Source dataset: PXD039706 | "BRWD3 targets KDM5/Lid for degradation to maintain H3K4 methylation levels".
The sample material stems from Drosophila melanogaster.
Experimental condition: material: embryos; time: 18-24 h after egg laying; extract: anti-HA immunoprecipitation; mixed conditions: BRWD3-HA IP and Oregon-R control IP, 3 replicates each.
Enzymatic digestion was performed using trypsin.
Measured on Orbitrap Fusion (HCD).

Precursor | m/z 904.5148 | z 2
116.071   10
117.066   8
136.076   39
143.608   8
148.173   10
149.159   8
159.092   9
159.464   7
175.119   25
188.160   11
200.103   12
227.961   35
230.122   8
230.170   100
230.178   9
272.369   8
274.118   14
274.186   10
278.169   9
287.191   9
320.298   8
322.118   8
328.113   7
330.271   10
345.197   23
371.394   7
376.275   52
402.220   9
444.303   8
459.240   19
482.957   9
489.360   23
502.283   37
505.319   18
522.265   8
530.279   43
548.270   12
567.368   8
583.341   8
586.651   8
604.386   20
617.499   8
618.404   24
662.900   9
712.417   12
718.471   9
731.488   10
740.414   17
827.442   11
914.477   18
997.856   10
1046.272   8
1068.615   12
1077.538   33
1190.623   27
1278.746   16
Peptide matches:
#1 [TMT6plex]-DGGAPISSYIIEK[TMT6plex] (0.99)
PTMs: a TMT 6/10/11-plex tag on the N-terminus and a TMT 6/10/11-plex tag on K13
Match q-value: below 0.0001
Neutral mass: 1807.015 Da
Peak annotations:
- immonium Y, 136.076
- tag ion, 230.170
- b1, 345.197
- y1, 376.275
- b2, 402.220
- b3, 459.240
- a4, 502.283
- y2, 505.319
- b4, 530.279
- int(PISSY), 548.270
- y3, 618.404
- a6, 712.417
- y4, 731.488
- b6, 740.414
- b7, 827.442
- b8, 914.477
- y7, 1068.615
- b9, 1077.538
- b10, 1190.623
- y9, 1278.746